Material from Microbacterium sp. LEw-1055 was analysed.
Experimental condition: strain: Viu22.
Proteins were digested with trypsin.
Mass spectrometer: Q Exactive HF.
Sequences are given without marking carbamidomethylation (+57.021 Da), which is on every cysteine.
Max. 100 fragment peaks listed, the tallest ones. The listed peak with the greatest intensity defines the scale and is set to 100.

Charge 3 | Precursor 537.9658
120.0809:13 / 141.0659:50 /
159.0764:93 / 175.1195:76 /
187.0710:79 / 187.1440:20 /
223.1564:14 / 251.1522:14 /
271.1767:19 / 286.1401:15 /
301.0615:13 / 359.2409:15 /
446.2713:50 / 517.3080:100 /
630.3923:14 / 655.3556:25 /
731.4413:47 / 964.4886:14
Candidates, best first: {"GEVVRNPETIASAIR": "99%"}
Elemental formula: C68H118N22O23
Theoretical neutral mass: 1610.8740 Da
Matched intensity: 82%
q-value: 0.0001
Order not shown by the fragments: G1-E2, V4-N6, P7-E8, A13-I14
Matched peaks: a(2) 159.0764 | y(1) 175.1195 | b(2) 187.0710 | y(2)-17 271.1767 | b(3) 286.1401 | y(3) 359.2409 | y(4) 446.2713 | y(5) 517.3080 | y(6) 630.3923 | b(6) 655.3556 | y(7) 731.4413 | b(9)-18 964.4886